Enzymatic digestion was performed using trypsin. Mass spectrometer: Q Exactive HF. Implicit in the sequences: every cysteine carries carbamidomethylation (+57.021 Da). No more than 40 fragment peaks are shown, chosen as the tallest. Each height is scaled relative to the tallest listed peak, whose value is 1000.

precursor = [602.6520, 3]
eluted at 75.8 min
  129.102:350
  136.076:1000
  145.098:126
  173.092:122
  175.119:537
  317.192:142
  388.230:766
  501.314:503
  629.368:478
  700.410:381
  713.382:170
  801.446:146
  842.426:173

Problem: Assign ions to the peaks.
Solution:
ion	m/z
Y immonium	136.076
TA-28 internal	145.098
TA internal	173.092
y1	175.119
y3	317.192
y4	388.230
y5	501.314
y6	629.368
y7	700.410
b7	713.382
b8	842.426

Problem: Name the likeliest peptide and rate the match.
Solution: KAEAALEEYTAQLAAAR
Probability: 99%

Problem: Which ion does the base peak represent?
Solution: The ion Y immonium accounts for m/z 136.076: the immonium ion of tyrosine.

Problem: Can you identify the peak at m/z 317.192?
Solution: The ion y3 gives the peak at m/z 317.192; it corresponds to the last 3 residues (AAR), charge 1+.